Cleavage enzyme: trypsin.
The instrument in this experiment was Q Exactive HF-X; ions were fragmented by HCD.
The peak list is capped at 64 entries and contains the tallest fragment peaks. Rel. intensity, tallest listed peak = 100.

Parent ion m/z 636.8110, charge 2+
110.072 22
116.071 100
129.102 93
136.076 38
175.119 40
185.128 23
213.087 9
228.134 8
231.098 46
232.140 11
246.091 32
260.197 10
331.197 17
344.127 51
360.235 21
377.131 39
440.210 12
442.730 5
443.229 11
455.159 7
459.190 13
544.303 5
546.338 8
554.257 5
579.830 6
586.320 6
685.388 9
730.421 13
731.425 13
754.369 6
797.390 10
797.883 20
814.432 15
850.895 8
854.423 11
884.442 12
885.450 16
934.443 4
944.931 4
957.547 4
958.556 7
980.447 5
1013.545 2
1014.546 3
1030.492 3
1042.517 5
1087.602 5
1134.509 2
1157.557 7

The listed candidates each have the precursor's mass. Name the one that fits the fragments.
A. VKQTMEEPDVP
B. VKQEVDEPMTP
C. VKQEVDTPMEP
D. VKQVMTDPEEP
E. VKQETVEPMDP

Answer: E (VKQETVEPMDP).

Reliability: 99%
Fragment assignments:
ion	m/z
y1	116.071
y2	231.098
y4	459.190
b5	586.320
b6	685.388
b7	814.432
b9	1042.517
b10	1157.557
y2-H2O	213.087
y3-H2O	344.127